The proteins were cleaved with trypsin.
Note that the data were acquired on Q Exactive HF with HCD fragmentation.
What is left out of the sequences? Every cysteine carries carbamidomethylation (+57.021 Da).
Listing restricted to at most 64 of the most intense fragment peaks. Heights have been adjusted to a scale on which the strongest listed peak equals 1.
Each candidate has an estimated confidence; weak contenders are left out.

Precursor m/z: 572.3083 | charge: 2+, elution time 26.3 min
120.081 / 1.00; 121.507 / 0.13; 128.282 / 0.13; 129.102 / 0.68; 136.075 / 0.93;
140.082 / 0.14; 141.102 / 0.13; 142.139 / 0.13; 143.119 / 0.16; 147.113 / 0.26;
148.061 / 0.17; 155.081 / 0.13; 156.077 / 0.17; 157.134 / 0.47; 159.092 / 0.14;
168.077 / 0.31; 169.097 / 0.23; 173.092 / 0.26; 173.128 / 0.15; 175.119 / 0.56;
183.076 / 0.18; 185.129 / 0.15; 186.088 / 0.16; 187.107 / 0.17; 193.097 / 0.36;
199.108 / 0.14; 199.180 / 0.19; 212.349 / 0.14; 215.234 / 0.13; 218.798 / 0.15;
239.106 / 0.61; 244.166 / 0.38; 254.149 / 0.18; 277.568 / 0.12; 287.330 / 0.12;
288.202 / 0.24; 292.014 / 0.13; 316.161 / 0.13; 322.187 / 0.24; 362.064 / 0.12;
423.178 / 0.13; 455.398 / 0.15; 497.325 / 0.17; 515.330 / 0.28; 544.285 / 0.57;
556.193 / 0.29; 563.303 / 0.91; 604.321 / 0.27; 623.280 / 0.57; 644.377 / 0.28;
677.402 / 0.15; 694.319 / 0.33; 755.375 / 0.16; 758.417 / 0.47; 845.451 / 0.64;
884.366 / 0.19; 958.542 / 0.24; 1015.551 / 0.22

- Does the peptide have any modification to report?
  No modifications to list.

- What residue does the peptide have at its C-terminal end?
  R, arginine.

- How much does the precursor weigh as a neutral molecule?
  1142.602 Da, the result of (m/z minus 1.00728) times 2.

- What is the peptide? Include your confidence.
  1) QGLSNEQVLR - firm, 99%

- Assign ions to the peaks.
    168.077 b2-18
  175.119 y1
  186.088 b2
  288.202 y2
  515.330 y4
  563.303 precursor-18^2
  644.377 y5
  758.417 y6
  845.451 y7
  958.542 y8
  1015.551 y9

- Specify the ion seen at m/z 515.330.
  The peak at m/z 515.330 comes from y4, that is, the last 4 residues (QVLR), charge 1+.

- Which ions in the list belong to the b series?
  b2.